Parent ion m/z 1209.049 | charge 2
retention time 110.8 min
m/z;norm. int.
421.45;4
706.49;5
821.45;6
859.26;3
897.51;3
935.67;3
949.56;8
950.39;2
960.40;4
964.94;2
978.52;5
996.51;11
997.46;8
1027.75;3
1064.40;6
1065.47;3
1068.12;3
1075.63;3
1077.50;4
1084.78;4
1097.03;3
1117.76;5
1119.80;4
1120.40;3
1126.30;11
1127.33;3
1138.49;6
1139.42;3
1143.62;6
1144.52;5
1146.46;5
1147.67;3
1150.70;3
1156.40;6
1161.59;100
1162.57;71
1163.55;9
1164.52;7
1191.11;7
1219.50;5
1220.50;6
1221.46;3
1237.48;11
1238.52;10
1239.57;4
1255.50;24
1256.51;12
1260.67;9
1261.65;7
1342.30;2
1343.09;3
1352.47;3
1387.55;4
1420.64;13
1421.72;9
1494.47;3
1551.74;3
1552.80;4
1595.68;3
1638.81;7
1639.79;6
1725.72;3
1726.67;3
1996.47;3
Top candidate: TFQQN(deam)ASSMC(cam)VPDQDTAIRVF as its M+1 isotope
Estimated confidence: 90%
Modified residues: deamidation on N5 and carbamidomethylation on C10
Chemical formula: C102H158N28O36S2
Calculated monoisotopic mass: 2415.0835 Da
Matched intensity: 72%
Bonds covered: 11 of 20
Observed mass: 2416.083 Da (M+1 peak)
Peak identities:
mz,ion
706.49,y6
821.45,y7
949.56,y8
1064.40,y9
1161.59,y10
1260.67,y11
1420.64,y12
1551.74,y13
1638.81,y14
1725.72,y15
996.51,b9
1156.40,b10
1255.50,b11
1352.47,b12
1595.68,b14
1126.30,b20^2+
1143.62,y10-18
978.52,b9-18
1138.49,b10-18
1237.48,b11-18
950.39,y8 13C
997.46,b9 13C
1065.47,y9 13C
1162.57,y10 13C
1256.51,b11 13C
1261.65,y11 13C
1421.72,y12 13C
1639.79,y14 13C
1726.67,y15 13C

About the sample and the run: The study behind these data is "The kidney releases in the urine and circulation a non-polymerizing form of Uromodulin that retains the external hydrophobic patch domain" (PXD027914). The analysed material came from Homo sapiens. Sample conditions: method: Orbitrap Fusion Lumos, chymotrypsin digest, CID. Digested with chymotrypsin. Ion dissociation was performed by CID. Expect fragment mass errors of up to 0.5 m/z.